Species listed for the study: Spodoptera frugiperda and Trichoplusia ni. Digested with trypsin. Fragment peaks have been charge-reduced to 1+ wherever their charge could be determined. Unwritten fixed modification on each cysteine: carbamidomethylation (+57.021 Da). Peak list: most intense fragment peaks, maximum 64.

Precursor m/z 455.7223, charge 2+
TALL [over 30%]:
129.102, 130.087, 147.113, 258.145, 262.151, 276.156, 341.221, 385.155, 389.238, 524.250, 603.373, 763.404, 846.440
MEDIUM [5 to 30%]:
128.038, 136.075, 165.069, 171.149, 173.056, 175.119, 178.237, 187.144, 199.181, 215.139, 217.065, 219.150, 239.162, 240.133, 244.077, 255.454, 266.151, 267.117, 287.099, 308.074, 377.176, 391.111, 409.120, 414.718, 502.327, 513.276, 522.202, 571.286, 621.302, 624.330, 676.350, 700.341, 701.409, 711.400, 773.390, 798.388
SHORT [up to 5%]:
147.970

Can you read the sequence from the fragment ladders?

For the precursor at m/z 455.7223 in charge state 2+, the neutral mass is 909.430 Da.

y series, C-terminal residue first, counted from water plus a proton (19.018):
y1 147.113: +128.095 = K
y2 276.156: +129.043 = E
y3 389.238: +113.082 = L/I
y4 502.327: +113.089 = L/I
y5 603.373: +101.046 = T
y6 763.404: +160.031 = C(+57.02)
What is left from the last y ion to MH+: 147.03 = M(+15.99)

b ions read from the N-terminal end; the starting point is a proton (1.007):
b2 308.074: +307.067 = a gap that could be C(+57.02) + M(+15.99)
b3 409.120: +101.046 = T
b4 522.202: +113.082 = L/I
Gap from the last b ion to MH+ - H2O: 370.22 = an unread stretch

The matched sequence, M(ox)CTLLEK, has a theoretical mass of 909.430 Da. These steps cannot tell L from I.

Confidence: firm, 99%
Identified fragments: 147.113: y1 | 389.238: y3 | 258.145: y2-H2O | 603.373: y5 | 130.087: y1-NH3 | 129.102: y1-H2O | 276.156: y2 | 763.404: y6 | 308.074: b2 | 502.327: y4 | 409.120: b3 | 522.202: b4 | 391.111: b3-H2O | 244.077: b2-CH4SO